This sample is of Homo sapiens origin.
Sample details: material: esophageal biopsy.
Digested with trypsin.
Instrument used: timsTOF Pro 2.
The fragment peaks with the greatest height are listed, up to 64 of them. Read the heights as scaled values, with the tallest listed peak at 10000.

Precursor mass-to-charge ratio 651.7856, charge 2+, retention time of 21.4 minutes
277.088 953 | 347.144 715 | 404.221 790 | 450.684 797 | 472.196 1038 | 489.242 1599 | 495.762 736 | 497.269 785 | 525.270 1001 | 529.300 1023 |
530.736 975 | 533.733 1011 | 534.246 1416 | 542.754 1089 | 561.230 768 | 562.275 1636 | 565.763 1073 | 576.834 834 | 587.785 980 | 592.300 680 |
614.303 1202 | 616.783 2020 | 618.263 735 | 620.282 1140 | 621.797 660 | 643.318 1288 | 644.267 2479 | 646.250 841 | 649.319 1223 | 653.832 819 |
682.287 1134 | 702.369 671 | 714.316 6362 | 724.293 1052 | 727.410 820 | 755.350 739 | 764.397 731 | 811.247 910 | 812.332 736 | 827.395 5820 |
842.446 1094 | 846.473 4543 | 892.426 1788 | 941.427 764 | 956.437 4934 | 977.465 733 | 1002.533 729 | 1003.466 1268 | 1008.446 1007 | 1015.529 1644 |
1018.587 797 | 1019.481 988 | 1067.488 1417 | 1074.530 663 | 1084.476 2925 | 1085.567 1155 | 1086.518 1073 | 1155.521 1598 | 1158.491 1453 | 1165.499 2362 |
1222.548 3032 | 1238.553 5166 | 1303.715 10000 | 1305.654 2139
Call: M[Oxidation]AQELYM[Oxidation]EQK
P(correct): 99%
Calculated mass: 1301.5632 Da; Mass error: -5.0 ppm; Intensity explained: 24%; Cleavages seen: 6 of 9; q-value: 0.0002; Species: Homo sapiens; Order not fixed by the main ion series: Y6-M7, E8-K10
Identified fragments:
347.144	b3
404.221	y3
525.270	b5-CH4SO
534.246	y8-NH3++
542.754	y8++
714.316	y5
827.395	y6
956.437	y7
1067.488	y8-NH3
1155.521	y9